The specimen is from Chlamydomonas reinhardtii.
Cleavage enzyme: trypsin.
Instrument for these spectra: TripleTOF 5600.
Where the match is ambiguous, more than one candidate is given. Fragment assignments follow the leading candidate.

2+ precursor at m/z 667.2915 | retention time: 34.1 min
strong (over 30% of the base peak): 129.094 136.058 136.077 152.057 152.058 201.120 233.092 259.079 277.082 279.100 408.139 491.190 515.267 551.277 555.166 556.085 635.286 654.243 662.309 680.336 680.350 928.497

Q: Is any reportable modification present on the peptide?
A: Yes, it is modified: oxidation on M4 and oxidation on M8.

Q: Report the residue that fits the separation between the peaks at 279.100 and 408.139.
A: Taking the difference yields 129.039, in agreement with glutamate (E), residue mass 129.043.

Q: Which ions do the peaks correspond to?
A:
551.28 y4+
680.34 y5+ +E
279.10 b2+ +YD
408.14 b3+ +E
555.17 b4+ +M(+15.99)
654.24 b5+ +V
662.31 y5-H2O+
635.29 precursor-CH4SO++
136.08 immonium Y

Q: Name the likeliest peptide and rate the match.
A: YDEM(+15.99)VEEM(+15.99)KK
ID confidence: near certain, 99%